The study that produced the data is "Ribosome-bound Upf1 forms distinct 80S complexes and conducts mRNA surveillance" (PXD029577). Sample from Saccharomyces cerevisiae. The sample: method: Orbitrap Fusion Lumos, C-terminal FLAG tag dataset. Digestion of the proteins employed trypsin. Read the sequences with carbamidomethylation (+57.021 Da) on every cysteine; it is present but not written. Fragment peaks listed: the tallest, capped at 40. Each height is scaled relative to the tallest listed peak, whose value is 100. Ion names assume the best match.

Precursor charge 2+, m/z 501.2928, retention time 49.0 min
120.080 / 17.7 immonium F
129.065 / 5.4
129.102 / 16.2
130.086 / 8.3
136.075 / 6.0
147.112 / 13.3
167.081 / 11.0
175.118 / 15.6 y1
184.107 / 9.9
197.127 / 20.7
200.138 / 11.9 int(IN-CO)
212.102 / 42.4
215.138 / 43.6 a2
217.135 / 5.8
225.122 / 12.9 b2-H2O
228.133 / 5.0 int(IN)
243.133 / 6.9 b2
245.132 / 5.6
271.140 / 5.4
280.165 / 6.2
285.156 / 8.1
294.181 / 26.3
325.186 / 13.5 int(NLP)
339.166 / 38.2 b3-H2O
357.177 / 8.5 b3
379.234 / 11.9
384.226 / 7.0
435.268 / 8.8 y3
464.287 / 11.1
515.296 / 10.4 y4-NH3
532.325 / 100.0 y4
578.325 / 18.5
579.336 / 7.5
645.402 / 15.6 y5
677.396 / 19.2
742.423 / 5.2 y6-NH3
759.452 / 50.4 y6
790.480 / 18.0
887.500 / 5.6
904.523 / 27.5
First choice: EINLPFLR
Confidence: 99%
Elemental formula: C47H76N12O12
Cleavages seen: 5 of 7
Protein: Putative tyrosine-protein phosphatase OCA6 (OCA6, Q12454)
Residues: 24-31
Protein's organism: Saccharomyces cerevisiae